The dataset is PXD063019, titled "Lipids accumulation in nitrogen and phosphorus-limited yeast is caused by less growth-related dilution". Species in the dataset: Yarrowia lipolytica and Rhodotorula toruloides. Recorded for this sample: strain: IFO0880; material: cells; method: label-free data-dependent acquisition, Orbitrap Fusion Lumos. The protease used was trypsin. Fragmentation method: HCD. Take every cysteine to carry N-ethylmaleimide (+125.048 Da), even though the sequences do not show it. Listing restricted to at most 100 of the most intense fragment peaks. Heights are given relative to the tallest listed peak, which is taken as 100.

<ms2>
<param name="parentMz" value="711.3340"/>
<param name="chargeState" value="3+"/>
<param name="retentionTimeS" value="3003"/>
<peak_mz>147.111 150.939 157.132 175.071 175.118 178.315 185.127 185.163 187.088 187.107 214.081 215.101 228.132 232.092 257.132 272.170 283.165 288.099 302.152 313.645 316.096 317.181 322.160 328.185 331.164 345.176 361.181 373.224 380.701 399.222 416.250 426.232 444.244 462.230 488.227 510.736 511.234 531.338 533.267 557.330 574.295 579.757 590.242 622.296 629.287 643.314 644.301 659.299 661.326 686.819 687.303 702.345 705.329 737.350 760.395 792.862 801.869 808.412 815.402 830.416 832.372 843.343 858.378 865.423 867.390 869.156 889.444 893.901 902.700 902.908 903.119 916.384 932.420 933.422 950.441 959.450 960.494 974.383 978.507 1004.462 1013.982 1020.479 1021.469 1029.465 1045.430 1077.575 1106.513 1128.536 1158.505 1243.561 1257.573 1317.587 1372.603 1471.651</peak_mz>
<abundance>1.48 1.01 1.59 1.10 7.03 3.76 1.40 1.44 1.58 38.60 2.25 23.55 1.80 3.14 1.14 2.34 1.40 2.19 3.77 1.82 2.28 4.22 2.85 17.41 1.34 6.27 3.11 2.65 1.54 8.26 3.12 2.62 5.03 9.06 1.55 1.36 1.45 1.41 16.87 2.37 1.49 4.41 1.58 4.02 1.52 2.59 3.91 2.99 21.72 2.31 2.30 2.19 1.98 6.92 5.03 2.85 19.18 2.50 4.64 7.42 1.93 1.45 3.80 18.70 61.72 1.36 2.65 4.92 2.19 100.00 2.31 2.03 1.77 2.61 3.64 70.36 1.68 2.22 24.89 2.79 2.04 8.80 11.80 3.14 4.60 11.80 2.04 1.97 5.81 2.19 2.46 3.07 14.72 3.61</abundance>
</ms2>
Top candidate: DVLAMERPSEDEVQATADR
Match probability: 99%
Modifications: none; Calculated mass: 2130.9852 Da; Error: -2.3 ppm; Intensity explained: 70%; Order not fixed by the main ion series: D1-V2, P8-E10, A17-D18
Fragment assignments: 157.132 = internal LA-CO, 175.118 = y_1+, 185.127 = internal LA, 187.107 = a_2+, 215.101 = b_2+, 228.132 = internal VQ, 322.160 = y_6-H2O++, 328.185 = b_3+, 331.164 = y_6++, 361.181 = y_3+, 380.701 = y_7++, 399.222 = b_4+, 462.230 = y_4+, 488.227 = internal AMER, 533.267 = y_5+, 643.314 = y_6-H2O+, 644.301 = y_6-NH3+, 659.299 = b_6+, 661.326 = y_6+, 705.329 = p-H2O+++, 737.350 = y_13++, 760.395 = y_7+, 792.862 = y_14-H2O++, 801.869 = y_14++, 815.402 = b_7+, 858.378 = y_15-H2O++, 867.390 = y_15++, 889.444 = y_8+, 893.901 = y_16-H2O++, 902.908 = y_16++, 950.441 = y_17-H2O++, 959.450 = y_17++, 1004.462 = y_9+, 1128.536 = b_10+, 1243.561 = b_11+, 1317.587 = y_12+, 1372.603 = b_12+, 1471.651 = b_13+